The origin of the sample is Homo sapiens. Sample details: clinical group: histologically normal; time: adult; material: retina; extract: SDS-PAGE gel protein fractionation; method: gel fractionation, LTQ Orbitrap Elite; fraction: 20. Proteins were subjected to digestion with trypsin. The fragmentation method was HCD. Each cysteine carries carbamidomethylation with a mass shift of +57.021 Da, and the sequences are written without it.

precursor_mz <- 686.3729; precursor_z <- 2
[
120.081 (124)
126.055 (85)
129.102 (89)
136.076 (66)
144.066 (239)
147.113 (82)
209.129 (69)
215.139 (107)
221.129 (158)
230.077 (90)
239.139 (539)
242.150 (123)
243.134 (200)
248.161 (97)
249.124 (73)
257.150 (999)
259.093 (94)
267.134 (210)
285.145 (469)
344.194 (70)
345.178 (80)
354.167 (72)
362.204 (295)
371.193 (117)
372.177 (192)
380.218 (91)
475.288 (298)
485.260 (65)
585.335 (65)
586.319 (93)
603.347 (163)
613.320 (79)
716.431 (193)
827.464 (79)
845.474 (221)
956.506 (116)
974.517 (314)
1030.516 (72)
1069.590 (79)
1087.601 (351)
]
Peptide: [Acetyl]-EILEELQLNTK (confidence 99%)
Bonds covered: 9 of 10
Source protein: Recoverin (RCVRN, P35243)
Position in protein: 12-22
Organism: Homo sapiens
Measured neutral mass: 1370.731 Da
Stretches of unproven order: E1-I2
Peak assignments: 147.11 y1 +K, 248.16 y2 +T, 362.20 y3 +N, 475.29 y4 +L, 603.35 y5 +Q, 716.43 y6 +L, 845.47 y7 +E, 974.52 y8 +E, 1087.60 y9 +L, 285.15 b2 +[Acetyl]-EI, 129.10 y1-H2O, 344.19 y3-H2O, 345.18 y3-NH3, 585.34 y5-H2O, 586.32 y5-NH3, 827.46 y7-H2O, 956.51 y8-H2O, 1069.59 y9-H2O, 267.13 b2-H2O, 380.22 b3-H2O, 144.07 a1, 257.15 a2, 215.14 internal LE-CO, 242.15 internal LQ, 243.13 internal LE, 259.09 internal EE, 354.17 internal LEE-H2O, 371.19 internal ELQ, 372.18 internal LEE, 485.26 internal ILEE